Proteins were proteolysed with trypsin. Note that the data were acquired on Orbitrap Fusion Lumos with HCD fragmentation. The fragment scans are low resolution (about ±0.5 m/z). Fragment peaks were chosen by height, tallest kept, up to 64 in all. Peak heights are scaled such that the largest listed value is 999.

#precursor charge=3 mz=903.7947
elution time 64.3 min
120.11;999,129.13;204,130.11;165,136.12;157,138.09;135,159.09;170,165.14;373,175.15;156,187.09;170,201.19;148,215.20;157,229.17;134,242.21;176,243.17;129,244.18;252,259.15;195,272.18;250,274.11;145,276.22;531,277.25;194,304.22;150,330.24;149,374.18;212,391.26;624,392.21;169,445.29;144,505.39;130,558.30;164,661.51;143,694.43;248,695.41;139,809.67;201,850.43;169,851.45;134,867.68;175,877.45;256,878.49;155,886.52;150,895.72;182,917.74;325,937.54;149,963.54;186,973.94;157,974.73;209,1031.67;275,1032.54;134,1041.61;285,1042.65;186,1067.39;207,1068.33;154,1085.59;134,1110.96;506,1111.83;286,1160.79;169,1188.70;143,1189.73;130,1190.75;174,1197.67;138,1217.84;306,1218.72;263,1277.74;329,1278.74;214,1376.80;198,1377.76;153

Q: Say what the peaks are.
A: y6 694.43; y7 850.43; y8 963.54; y10 1190.75; y11 1277.74; y12 1376.80; y14^2 809.67; y16^2 917.74; y18^2 1031.67; y19^2 1067.39; y20^2 1110.96; b3 391.26; y1-H2O 129.13; b3-NH3 374.18; b11-NH3 1188.70; b2-NH3 or y2-NH3 259.15; y2 or b2 276.22; y22^2 or b22^2 1217.84; immonium F 120.11; immonium Y 136.12; b3 13C 392.21; y6 13C 695.41; b11-NH3 13C 1189.73; y11 13C 1278.74; y12 13C 1377.76

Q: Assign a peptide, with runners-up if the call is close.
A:
1) FQDVSADLTDLQVSNIIRPASYEK (confident)

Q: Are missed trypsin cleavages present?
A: No missed sites.

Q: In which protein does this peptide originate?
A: Band 7 domain-containing protein (A0A913Y6L4), residues 163 to 186.

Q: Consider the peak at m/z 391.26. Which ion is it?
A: The ion b3 accounts for m/z 391.26: the first 3 residues (FQD), charge 1+.

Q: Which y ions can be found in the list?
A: y6, y7, y8, y10, y11, y12, y14, y16, y18, y19 and y20.